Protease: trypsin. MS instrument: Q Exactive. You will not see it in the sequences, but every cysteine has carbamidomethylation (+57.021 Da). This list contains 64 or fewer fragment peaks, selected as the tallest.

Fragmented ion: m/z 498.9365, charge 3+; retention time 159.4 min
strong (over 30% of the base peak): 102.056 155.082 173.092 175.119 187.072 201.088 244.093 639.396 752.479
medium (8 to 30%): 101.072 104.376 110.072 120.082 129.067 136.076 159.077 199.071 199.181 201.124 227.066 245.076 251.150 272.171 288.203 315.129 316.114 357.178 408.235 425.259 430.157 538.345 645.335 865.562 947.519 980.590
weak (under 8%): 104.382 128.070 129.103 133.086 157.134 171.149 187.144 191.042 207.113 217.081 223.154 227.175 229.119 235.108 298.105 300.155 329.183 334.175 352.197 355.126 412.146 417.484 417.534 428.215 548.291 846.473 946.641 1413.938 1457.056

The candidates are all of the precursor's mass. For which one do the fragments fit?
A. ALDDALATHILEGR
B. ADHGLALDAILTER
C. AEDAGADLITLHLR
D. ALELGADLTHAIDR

(C)
How many b and y ions match? 2 for A, 2 for B, 10 for C and 1 for D.

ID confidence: 99%
Explained peaks: internal-AG-CO = 101.072, Imm-E = 102.056, Imm-H = 110.072, internal-AG = 129.067, internal-DA-CO = 159.077, a2 = 173.092, y1 = 175.119, internal-DA = 187.072, internal-LI-CO = 199.181, b2 = 201.088, internal-DL-CO = 201.124, internal-ED-CO = 217.081, internal-LH-CO = 223.154, internal-ED-H2O = 227.066, internal-LI = 227.175, internal-DL = 229.119, internal-DAG = 244.093, internal-ED = 245.076, internal-LH = 251.150, y2 = 288.203, b3-H2O = 298.105, internal-ADL = 300.155, internal-DAGA = 315.129, b3 = 316.114, internal-TLH = 352.197, internal-GADL = 357.178, y3-NH3 = 408.235, y3 = 425.259, y4 = 538.345, y5 = 639.396, y6 = 752.479, y7 = 865.562, y8 = 980.590